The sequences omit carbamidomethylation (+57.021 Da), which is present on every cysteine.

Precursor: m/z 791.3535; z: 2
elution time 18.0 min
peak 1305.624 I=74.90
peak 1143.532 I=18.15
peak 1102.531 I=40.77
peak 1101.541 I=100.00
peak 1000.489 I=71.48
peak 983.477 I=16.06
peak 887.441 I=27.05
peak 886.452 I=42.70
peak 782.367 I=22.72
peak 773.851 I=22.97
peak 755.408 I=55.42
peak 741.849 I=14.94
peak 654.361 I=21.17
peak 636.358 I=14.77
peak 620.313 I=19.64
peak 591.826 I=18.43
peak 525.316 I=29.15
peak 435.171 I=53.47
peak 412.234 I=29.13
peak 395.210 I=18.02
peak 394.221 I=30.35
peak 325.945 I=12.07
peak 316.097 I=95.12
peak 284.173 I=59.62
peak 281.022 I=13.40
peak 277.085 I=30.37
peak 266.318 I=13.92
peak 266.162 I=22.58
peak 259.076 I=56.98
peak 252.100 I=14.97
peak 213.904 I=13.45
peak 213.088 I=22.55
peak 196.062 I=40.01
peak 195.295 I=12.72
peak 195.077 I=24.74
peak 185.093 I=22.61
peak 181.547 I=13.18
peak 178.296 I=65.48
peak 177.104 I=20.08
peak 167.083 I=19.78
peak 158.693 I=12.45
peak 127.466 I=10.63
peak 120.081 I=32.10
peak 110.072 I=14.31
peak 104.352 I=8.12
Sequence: EM(+15.99)GFTNMTEIQHK
P(correct): 0.99
Alternatives: -
Mods: oxidation on M2; Molecular formula: C66H104N18O23S2; Error: -2.4 ppm; Explained intensity: 60%; Source protein: ATP-dependent RNA helicase DDX18 (DDX18, Q9NVP1); Taxon: Homo sapiens; Observed mass: 1580.692 Da; Residues whose order the peaks leave open: E1-M2, G3-F4, H12-K13
Ions assigned: imm H = 110.072 | imm F = 120.081 | b2-CH4SO = 213.088 | b2-H2O = 259.076 | y2-H2O = 266.162 | b2 = 277.085 | y2 = 284.173 | b3-H2O = 316.097 | y3-H2O = 394.221 | y3-NH3 = 395.210 | y3 = 412.234 | y4 = 525.316 | y5-H2O = 636.358 | y5 = 654.361 | y6 = 755.408 | y7 = 886.452 | y8-NH3 = 983.477 | y8 = 1000.489 | y9 = 1101.541 | y11 = 1305.624

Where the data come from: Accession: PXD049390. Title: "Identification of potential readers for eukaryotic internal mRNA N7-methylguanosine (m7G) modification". Sample origin: Homo sapiens. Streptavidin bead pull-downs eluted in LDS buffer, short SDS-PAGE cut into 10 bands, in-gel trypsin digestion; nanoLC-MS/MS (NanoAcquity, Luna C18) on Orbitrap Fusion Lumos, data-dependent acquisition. Experimental condition: strain: HepG2; material: cell lysate; extract: biotinylated RNA probe streptavidin pull-down; fraction: gel band 04. enzyme=trypsin. Which instrument? Orbitrap Fusion Lumos.